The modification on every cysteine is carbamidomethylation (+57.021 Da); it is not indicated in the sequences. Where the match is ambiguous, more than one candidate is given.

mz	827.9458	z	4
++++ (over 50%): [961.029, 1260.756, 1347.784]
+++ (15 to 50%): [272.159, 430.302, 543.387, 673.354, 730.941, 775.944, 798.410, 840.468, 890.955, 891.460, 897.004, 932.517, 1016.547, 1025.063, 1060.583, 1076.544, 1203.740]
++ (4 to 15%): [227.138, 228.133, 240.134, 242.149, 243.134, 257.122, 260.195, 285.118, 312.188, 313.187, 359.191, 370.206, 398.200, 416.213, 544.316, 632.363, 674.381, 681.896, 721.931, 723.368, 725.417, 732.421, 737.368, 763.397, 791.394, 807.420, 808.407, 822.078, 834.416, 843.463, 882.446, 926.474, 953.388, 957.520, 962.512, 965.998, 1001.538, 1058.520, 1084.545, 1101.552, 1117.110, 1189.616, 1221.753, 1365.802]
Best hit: FSSVDGQLELLAQGALESTVSSVGALHALRPR
Match probability: 0.90
Not ruled out: nothing close
Mods: none
From protein: Serine/threonine-protein phosphatase 6 regulatory subunit 1 (PPP6R1, Q9UPN7)
Position in protein: 292-323
Precursor neutral mass: 3307.754 Da
Order not fixed by the main ion series: F1-L8, E9-L10, S21-R32
Assignments: VGA internal (228.133); GAL internal (242.149); AQG internal (257.122); LAQ internal (313.187); LAQG internal (370.206); y12++ (632.363); y13++ (681.896); y14++ (732.421); y15++ (775.944); b8 (834.416); y16++ (840.468); y17++ (897.004); y18++ (932.517); y19++ (961.029); y20-NH3++ (1016.547); y20++ (1025.063); b10-H2O (1058.520); y21++ (1060.583); b10 (1076.544); y22++ (1117.110); b11 (1189.616)

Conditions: organism=Homo sapiens. Sample details: material: lung tissue; clinical group: adjacent non-malignant lung tissue; method: nanoLC-MS/MS, Q Exactive Plus, data-dependent, label-free. Fragment ions were generated by HCD.